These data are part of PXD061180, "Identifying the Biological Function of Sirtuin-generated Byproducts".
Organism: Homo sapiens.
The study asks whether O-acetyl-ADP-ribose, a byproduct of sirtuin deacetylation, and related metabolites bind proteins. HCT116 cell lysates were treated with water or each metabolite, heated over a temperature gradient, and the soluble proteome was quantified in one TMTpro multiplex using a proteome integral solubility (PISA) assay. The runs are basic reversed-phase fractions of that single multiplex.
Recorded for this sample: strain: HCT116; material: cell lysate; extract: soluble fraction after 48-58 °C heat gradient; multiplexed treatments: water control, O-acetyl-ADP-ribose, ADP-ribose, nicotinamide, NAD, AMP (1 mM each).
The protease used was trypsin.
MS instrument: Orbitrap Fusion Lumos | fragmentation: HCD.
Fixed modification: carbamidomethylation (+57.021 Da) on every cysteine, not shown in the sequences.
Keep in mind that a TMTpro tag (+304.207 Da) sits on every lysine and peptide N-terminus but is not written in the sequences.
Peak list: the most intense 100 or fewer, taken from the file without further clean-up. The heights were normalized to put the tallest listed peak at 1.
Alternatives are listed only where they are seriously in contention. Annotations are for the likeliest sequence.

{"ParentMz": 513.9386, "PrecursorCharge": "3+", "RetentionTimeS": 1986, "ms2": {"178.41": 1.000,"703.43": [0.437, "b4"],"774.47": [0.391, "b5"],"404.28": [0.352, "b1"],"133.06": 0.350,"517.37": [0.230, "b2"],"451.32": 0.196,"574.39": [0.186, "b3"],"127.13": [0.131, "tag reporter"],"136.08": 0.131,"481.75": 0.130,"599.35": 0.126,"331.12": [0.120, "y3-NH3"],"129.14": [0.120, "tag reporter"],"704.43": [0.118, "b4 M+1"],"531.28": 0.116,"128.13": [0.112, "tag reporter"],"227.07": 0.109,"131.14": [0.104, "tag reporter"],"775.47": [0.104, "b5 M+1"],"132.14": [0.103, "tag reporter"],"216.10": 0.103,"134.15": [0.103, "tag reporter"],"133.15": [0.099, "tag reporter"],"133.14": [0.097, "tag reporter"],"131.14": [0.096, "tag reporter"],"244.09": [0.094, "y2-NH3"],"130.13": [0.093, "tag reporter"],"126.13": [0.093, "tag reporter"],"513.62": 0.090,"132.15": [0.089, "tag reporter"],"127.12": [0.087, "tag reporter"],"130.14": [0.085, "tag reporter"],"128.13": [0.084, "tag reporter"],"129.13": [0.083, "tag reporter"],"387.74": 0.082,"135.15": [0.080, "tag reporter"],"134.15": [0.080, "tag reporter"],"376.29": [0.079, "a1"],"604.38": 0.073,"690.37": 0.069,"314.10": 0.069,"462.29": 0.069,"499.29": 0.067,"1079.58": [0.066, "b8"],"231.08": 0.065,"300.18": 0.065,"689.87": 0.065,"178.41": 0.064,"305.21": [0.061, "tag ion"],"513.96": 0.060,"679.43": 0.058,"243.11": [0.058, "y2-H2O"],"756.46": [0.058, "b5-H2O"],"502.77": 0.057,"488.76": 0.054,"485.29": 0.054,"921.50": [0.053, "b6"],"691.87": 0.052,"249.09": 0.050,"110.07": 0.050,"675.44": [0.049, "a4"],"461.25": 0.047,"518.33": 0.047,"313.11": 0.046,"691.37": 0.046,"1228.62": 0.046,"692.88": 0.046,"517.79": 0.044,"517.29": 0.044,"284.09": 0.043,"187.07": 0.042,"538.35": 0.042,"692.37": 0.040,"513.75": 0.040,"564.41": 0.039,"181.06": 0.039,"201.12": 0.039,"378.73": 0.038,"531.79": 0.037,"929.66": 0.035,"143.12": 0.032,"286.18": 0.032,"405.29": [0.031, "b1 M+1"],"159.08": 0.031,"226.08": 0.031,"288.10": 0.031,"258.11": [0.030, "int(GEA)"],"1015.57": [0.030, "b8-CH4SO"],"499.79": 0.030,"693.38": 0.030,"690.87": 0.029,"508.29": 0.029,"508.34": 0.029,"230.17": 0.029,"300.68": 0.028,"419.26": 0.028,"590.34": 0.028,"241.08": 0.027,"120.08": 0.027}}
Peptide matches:
1. VLGEAM(+15.99)TGISQN [secure, 99%]
Modifications: oxidation on M6; Elemental formula: C58[13C]7H111N15[15N]2O23S; Calculated mass: 1538.7935 Da; Error: +0.3 ppm; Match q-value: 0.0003; From protein: Talin-1 (TLN1, Q9Y490); Position in protein: 1402-1413; Neutral mass: 1538.794 Da; Order taken from the database: T7-G8, I9-N12